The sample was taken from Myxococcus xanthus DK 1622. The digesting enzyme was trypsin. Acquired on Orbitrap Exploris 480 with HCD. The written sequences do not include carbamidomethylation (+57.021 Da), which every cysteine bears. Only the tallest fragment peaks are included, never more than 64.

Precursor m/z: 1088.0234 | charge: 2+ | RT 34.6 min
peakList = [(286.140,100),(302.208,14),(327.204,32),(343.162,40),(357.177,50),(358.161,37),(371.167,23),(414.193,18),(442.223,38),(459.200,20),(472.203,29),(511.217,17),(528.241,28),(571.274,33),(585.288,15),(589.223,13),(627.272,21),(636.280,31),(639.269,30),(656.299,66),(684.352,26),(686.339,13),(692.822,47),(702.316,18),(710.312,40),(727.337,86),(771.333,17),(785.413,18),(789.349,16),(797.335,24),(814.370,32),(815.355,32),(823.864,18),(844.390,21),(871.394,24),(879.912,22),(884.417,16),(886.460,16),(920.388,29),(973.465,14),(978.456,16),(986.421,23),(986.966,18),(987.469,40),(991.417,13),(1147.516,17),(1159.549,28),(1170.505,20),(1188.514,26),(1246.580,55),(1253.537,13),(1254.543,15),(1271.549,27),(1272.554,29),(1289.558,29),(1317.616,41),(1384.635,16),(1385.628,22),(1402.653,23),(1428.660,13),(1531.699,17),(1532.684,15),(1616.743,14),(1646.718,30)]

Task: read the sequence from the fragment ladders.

Charge 2+ and m/z 1088.0234 put the neutral mass of the precursor at 2174.032 Da.

Start at 1.007 (a proton) and follow the b series from the N-terminus:
b? 286.140: +285.133 = perhaps E + R, or V + W (order unknown)
b? 357.177: +71.037 = A
b? 414.193: +57.016 = G
b? 528.241: +114.048 = N
b? 656.299: +128.058 = Q
b? 727.337: +71.038 = A
b? 814.370: +87.033 = S
b? 871.394: +57.024 = G
b? 986.421: +115.027 = D
b? 1188.514: +202.093 = perhaps A + M, or T + T (order unknown)
b? 1289.558: +101.044 = T
b? 1402.653: +113.095 = L/I
b? 1531.699: +129.046 = E
b? 1646.718: +115.019 = D
From the last b ion to the whole peptide (MH+ - H2O): 510.31 = an unassigned stretch

The steps fix {285.133}AGNQASGD{202.093}TLED{510.31}, where a mass stands for residues that they leave open. L stands for leucine or isoleucine, which have the same mass.

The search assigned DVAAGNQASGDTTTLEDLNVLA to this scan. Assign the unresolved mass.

DVA weighs 285.132, for the gap of 285.133.
TT weighs 202.095, for the gap of 202.093.
LNVLA weighs 510.317, for the gap of 510.31.
Calculated mass 2174.034 Da; observed 2174.032 Da.

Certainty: 99%
Annotated peaks: {"286.140": "b_3", "302.208": "y_3", "327.204": "int LNV", "343.162": "int DLN", "357.177": "b_4", "358.161": "int LED", "371.167": "int AGNQ", "414.193": "b_5", "472.203": "int EDLN", "511.217": "b_6-NH3", "528.241": "b_6", "639.269": "b_7-NH3", "656.299": "b_7", "710.312": "b_8-NH3", "727.337": "b_8", "797.335": "b_9-NH3", "814.370": "b_9", "871.394": "b_10", "986.421": "b_11", "1170.505": "b_13-H2O", "1188.514": "b_13", "1271.549": "b_14-H2O", "1272.554": "b_14-H2O isotope", "1289.558": "b_14", "1384.635": "b_15-H2O", "1385.628": "b_15-NH3", "1402.653": "b_15", "1531.699": "b_16", "1646.718": "b_17"}